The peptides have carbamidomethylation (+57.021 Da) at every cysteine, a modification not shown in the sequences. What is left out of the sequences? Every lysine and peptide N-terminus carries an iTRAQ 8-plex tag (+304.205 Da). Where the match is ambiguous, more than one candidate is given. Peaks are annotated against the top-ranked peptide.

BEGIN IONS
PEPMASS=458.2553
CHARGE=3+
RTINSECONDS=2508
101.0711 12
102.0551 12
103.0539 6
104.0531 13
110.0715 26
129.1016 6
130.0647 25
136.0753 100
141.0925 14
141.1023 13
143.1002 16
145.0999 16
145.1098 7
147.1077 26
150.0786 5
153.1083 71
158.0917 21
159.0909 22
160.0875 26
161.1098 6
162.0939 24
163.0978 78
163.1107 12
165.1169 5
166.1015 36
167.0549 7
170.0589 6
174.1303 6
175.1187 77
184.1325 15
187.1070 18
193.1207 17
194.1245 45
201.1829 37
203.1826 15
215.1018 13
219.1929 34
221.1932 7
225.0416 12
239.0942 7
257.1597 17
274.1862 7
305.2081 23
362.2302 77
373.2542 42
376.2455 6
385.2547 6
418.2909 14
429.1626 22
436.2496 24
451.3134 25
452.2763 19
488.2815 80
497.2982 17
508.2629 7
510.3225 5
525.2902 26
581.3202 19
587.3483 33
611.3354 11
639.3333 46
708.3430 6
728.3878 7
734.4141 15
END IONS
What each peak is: 136.0753 = imm(Y), 158.0917 = y1-NH3, 175.1187 = y1, 257.1597 = y2-NH3, 274.1862 = y2, 362.2302 = b1, 373.2542 = y3, 488.2815 = y4, 497.2982 = a2, 525.2902 = b2, 587.3483 = y5, 611.3354 = a3, 639.3333 = b3, 734.4141 = y6
Peptide candidates: {"GYNFVDVVR": "very high"}
PTMs: only the fixed ones
Chemical formula: C56[13C]7H97N16[15N]O17
Calculated mass: 1371.7454 Da
Precursor mass error: -0.9 ppm
Bonds covered: 8 of 8
Neutral mass: 1371.744 Da
Residues the ladder does not order: none

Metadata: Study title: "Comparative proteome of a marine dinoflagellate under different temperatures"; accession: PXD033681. The sample was prepared from Prorocentrum donghaiense. Sample details: material: cells; medium: K medium in filtered seawater (30 psu); itraq mix: 19, 22, 25 and 28 °C, two biological replicates each. Digestion of the proteins employed trypsin. The peptide ions were fragmented by HCD; the mass spectrometer was Q Exactive.